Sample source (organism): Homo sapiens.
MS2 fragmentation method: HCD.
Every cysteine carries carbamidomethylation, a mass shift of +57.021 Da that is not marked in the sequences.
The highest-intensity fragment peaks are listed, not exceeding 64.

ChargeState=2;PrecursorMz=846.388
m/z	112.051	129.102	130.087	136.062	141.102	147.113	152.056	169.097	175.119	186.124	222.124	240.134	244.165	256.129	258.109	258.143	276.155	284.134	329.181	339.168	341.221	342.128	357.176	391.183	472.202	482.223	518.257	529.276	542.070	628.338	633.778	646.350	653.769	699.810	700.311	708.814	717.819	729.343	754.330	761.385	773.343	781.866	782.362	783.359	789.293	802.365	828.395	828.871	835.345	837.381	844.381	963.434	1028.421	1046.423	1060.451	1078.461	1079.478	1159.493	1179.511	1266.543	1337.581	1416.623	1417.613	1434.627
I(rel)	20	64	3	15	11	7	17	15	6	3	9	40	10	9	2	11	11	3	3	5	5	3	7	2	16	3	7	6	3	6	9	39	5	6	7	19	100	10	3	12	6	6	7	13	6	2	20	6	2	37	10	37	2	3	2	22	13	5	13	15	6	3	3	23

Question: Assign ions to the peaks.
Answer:
147.113 y1+ +K
276.155 y2+ +E
391.183 y3+ +D
646.350 y5+ +VR
761.385 y6+ +D
963.434 y8+ +SD
482.223 y8++
1078.461 y9+ +N[Deamidated]
1179.511 y10+ +T
1266.543 y11+ +S
633.778 y11++
1337.581 y12+ +A
1434.627 y13+ +P
717.819 y13++
781.866 y14++ +K
258.143 b2+ +EK
729.343 b7+
1046.423 b10+ +SDD
1416.623 b13+ +VRD
708.814 b13++
773.343 b14++ +E
129.102 y1-H2O+
130.087 y1-NH3+
529.276 y4-H2O+
628.338 y5-H2O+
1060.451 y9-H2O+
1417.613 y13-NH3+
240.134 b2-H2O+
1028.421 b10-H2O+
699.810 b13-H2O++
700.311 b13-NH3++
837.381 parent-H2O++
141.102 internal-PA-CO
169.097 internal-PA
256.129 internal-PAS
357.176 internal-PAST
472.202 internal-PASTN[Deamidated]
782.362 y14++ M+1

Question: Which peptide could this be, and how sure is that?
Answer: EKPASTN[Deamidated]SDDVRDEK
Confidence: near certain, 99%

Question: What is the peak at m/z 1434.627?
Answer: That's y13+ at m/z 1434.627, in other words the last 13 residues (PASTNSDDVRDEK), charge 1+.

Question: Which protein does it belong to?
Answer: Glucose-6-phosphate 1-dehydrogenase (G6PD, P11413), residues 274 to 288.